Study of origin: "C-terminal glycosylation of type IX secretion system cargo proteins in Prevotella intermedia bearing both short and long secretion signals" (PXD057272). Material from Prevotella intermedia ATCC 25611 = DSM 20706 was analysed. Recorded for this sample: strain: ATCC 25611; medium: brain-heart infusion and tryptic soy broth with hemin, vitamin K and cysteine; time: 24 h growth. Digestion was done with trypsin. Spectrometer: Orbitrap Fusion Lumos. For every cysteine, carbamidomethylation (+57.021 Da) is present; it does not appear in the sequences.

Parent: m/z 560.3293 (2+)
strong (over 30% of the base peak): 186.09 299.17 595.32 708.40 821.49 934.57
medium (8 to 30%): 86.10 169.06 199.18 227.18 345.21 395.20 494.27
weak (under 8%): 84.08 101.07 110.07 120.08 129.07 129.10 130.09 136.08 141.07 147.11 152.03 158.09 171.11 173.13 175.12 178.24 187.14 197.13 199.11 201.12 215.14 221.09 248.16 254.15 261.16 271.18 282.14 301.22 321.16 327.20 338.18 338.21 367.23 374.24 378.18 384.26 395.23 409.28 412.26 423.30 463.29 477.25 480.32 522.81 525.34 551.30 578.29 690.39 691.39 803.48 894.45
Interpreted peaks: 175.12 (y1 +R); 338.18 (y2 +Y); 395.20 (y3 +G); 494.27 (y4 +V); 595.32 (y5 +T); 708.40 (y6 +L); 821.49 (y7 +L); 934.57 (y8 +I); 186.09 (b2 +GQ); 299.17 (b3 +I); 412.26 (b4 +L); 525.34 (b5 +L); 321.16 (y2-NH3); 378.18 (y3-NH3); 477.25 (y4-NH3); 578.29 (y5-NH3); 690.39 (y6-H2O); 803.48 (y7-H2O); 522.81 (y9-H2O 2+); 169.06 (b2-NH3); 282.14 (b3-NH3); 395.23 (b4-NH3); 158.09 (a2); 271.18 (a3); 384.26 (a4); 173.13 (int TV-CO); 187.14 (int LT-CO); 197.13 (int LT-H2O); 199.18 (int IL-CO); 201.12 (int TV); 215.14 (int LT); 221.09 (int GY); 227.18 (int IL); 86.10 (L/I immonium); 101.07 (Q immonium); 136.08 (Y immonium)
Top candidate: GQILLTVGYR, almost certain
Mods: none
Chemical formula: C51H86N14O14
Mass error: -0.7 ppm
Matched intensity: 84%
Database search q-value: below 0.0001
Neutral mass: 1118.644 Da